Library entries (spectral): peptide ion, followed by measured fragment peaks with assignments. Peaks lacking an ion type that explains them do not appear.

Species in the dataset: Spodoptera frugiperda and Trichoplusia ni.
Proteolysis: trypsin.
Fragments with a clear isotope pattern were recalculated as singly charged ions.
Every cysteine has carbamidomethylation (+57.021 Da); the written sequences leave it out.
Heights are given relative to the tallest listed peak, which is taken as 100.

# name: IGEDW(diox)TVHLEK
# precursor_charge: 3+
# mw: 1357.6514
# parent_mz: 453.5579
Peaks
147.113 <100> "y1"
526.300 <87> "y4"
129.102 <85> "y1-H2O"
1059.510 <74> "y8"
110.072 <71> "immonium H"
130.086 <65> "y1-NH3"
389.240 <55> "y3"
726.414 <49> "y6"
258.145 <44> "y2-H2O"
625.366 <37> "y5"
276.155 <36> "y2"
143.118 <33> "a2"
171.113 <31> "b2"
338.182 <22> "internal TVH"
362.183 <21> "internal HLE-H2O"
944.483 <18> "y7"
380.193 <17> "internal HLE"
302.097 <16> "internal GED"
350.218 <12> "internal VHL"
1170.544 <12> "y9-H2O"
1245.580 <11> "y10"
END
Assignment confidence: fairly confident, 90%

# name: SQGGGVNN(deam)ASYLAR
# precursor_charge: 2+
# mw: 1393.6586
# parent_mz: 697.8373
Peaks
1179.573 <100> "y12"
909.440 <65> "y8"
680.372 <57> "y6"
216.098 <47> "b2"
175.119 <36> "y1"
795.398 <25> "y7"
1122.552 <23> "y11"
609.336 <20> "y5"
1065.531 <17> "y10"
246.156 <14> "y2"
199.071 <13> "b2-NH3"
1008.510 <12> "y9"
273.118 <11> "b3"
522.303 <10> "y4"
136.076 <10> "immonium Y"
892.415 <9> "y8-NH3"
359.239 <9> "y3"
198.087 <7> "b2-H2O"
1162.548 <6> "y12-NH3"
256.092 <5> "b3-NH3"
158.092 <5> "y1-NH3"
255.108 <5> "b3-H2O"
271.140 <5> "internal GVN"
370.133 <4> "b5-NH3"
1289.622 <4> "y13-H2O"
188.102 <4> "a2"
1290.600 <4> "y13-NH3"
185.128 <4> "internal LA"
369.150 <3> "b5-H2O"
329.143 <3> "internal VNN(deam)"
END
Assignment confidence: confident, 99%

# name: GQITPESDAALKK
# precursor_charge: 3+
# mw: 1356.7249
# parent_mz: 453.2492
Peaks
958.520 <100> "y9"
186.087 <71> "b2"
129.102 <53> "y1-H2O"
169.061 <45> "b2-NH3"
732.426 <35> "y7"
199.108 <30> "internal TP"
147.113 <27> "y1"
227.102 <25> "internal PE"
861.467 <24> "y8"
187.144 <21> "internal IT-CO"
530.366 <17> "y5"
130.086 <17> "y1-NH3"
275.208 <16> "y2"
429.161 <15> "internal PESD"
215.139 <14> "internal IT"
345.140 <13> "internal SDAA"
197.128 <12> "internal IT-H2O"
571.235 <12> "internal PESDAA"
1059.567 <12> "y10"
940.510 <11> "y9-H2O"
843.458 <9> "y8-H2O"
171.113 <9> "internal TP-CO"
459.329 <9> "y4"
242.186 <8> "internal LK"
388.292 <8> "y3"
314.135 <7> "internal PES"
274.103 <7> "internal SDA"
645.392 <7> "y6"
299.171 <7> "b3"
242.150 <7> "internal QI"
258.109 <6> "internal DAA"
158.092 <4> "a2"
500.197 <4> "internal PESDA"
END
Assignment confidence: confident, 99%

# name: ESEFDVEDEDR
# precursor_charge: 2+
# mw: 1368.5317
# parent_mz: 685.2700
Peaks
175.119 <100> "y1"
120.081 <83> "immonium F"
762.321 <46> "y6"
199.071 <42> "b2-H2O"
663.254 <41> "y5"
1024.421 <37> "y8"
877.343 <36> "y7"
534.214 <27> "y4"
189.087 <27> "a2"
419.187 <25> "y3"
217.081 <24> "b2"
328.113 <22> "b3-H2O"
290.145 <17> "y2"
158.092 <14> "y1-NH3"
END
Assignment confidence: confident, 99%

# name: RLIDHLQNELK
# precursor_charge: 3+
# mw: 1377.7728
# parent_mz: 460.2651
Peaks
110.072 <100> "immonium H"
129.103 <87> "y1-H2O"
635.362 <76> "b5"
147.113 <70> "y1"
498.304 <64> "b4"
130.087 <57> "y1-NH3"
990.550 <35> "b8"
876.507 <34> "b7"
260.197 <30> "y2"
748.448 <27> "b6"
607.368 <17> "a5"
112.087 <17> "immonium R-NH3"
1119.588 <13> "b9"
973.527 <11> "b8-NH3"
962.554 <10> "a8"
END
Assignment confidence: confident, 99%

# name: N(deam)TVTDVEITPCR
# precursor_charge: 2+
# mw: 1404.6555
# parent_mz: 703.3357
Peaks
1090.518 <100> "y9"
775.375 <92> "y6"
175.119 <84> "y1"
874.444 <74> "y7"
298.140 <68> "b3-H2O"
989.471 <68> "y8"
432.202 <67> "y3"
646.333 <63> "y5"
217.082 <63> "b2"
533.249 <60> "y4"
201.123 <55> "internal TV"
199.071 <40> "b2-H2O"
415.175 <39> "y3-NH3"
316.150 <39> "b3"
229.118 <25> "internal VE"
173.128 <24> "internal TV-CO"
189.087 <23> "a2"
215.139 <15> "internal IT"
243.133 <15> "internal EI"
399.186 <15> "b4-H2O"
1189.586 <14> "y10"
318.122 <13> "y2-NH3"
183.113 <13> "internal TV-H2O"
END
Assignment confidence: fairly confident, 95%